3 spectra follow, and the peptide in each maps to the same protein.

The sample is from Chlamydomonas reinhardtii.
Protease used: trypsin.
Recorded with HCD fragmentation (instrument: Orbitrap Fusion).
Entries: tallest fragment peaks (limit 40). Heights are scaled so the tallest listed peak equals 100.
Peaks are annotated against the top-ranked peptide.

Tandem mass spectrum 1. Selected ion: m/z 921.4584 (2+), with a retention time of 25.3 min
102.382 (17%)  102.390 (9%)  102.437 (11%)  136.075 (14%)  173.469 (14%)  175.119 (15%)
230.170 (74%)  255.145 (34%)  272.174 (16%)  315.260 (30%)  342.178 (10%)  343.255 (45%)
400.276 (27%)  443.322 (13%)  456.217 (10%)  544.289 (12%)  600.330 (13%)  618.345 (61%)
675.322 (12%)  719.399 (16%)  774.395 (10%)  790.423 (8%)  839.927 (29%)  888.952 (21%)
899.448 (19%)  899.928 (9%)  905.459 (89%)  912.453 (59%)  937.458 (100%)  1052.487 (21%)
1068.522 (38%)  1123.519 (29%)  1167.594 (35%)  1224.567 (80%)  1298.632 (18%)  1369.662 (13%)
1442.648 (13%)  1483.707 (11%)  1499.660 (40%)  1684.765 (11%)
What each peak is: {"y1": 175.119, "y2": 272.174, "y5": 544.289, "y6": 675.322, "y7": 774.395, "y8": 937.458, "y9": 1052.487, "y10": 1123.519, "y11": 1224.567, "y12": 1442.648, "y13": 1499.660, "b1": 343.255, "b2": 400.276, "b3": 618.345, "b4": 719.399, "b5": 790.423, "b6": 905.459, "b7": 1068.522, "b8": 1167.594, "b9": 1298.632, "b10": 1369.662, "b11": 1483.707, "y2-NH3": 255.145, "y3-NH3": 342.178, "y4-NH3": 456.217, "b3-H2O": 600.330, "a1": 315.260, "precursor-H2O++": 912.453, "immonium Y": 136.075, "tag ion": 230.170}
Candidate peptides:
#1 (tmt)-LGW(diox)TADYVMANSPR [90%]

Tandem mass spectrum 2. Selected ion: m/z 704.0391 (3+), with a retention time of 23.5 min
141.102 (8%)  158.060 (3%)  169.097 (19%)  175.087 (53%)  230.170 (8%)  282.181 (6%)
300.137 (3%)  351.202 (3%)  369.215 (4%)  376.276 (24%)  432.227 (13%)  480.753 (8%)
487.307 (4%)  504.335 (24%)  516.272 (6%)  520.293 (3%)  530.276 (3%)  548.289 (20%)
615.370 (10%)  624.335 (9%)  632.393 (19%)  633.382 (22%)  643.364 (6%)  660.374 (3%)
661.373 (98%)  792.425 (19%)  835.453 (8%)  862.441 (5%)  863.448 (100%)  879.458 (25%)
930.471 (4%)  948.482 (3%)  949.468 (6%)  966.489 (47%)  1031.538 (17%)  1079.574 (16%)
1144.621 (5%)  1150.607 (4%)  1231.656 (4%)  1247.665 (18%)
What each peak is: {"y1": 376.276, "y2": 504.335, "y3": 632.393, "y4": 792.425, "y5": 879.458, "y6": 966.489, "y7": 1079.574, "y8": 1150.607, "y9": 1247.665, "y9++": 624.335, "b4": 548.289, "b5": 661.373, "b6": 863.448, "b8": 1031.538, "b9": 1144.621, "b10": 1231.656, "y2-NH3": 487.307, "y3-NH3": 615.370, "y6-H2O": 948.482, "y6-NH3": 949.468, "b4-H2O": 530.276, "b5-H2O": 643.364, "a4": 520.293, "a5": 633.382, "a6": 835.453, "internal PA-CO": 141.102, "internal PA": 169.097, "internal PAL": 282.181, "internal W(ox)P": 300.137, "internal PALS": 369.215, "tag ion": 230.170}
Candidate peptides:
#1 (tmt)-GSSSLW(ox)PALSSC(cam)QQK(tmt) [90%]

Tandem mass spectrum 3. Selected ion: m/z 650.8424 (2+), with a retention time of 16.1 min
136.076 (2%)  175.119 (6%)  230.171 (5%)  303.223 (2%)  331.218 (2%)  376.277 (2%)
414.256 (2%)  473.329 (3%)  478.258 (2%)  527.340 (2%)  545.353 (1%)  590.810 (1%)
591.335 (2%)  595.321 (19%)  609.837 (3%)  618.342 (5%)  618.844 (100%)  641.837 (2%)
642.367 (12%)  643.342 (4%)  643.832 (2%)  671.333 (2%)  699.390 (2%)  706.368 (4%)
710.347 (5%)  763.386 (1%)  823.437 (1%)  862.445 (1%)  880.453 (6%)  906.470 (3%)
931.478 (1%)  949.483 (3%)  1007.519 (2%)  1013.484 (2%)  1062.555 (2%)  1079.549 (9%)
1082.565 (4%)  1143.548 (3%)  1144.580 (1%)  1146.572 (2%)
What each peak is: {"y1": 175.119, "y5": 595.321, "y6": 710.347, "y7": 823.437, "b1": 331.218, "b2": 478.258, "b3": 591.335, "b4": 706.368, "b5": 763.386, "b7": 1013.484, "y8-CH4SO": 906.470, "b2-CH4SO": 414.256, "b3-CH4SO": 527.340, "b4-CH4SO": 642.367, "b5-CH4SO": 699.390, "b7-CH4SO": 949.483, "a1": 303.223, "precursor-CH4SO++": 618.844, "precursor-H2O++": 641.837, "immonium Y": 136.076, "tag ion": 230.171}
Candidate peptides:
#1 (tmt)-TM(ox)IN(deam)GYSIR [99%]

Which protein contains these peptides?
Pherophorin domain-containing protein (CHLRE_09g396100v5, A0A2K3DD77).

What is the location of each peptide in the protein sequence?
GSSSLWPALSSCQQK (18-32), TMINGYSIR (86-94), LGWTADYVMANSPR (121-134).

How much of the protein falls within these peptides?
Coverage 22% (38/175 residues).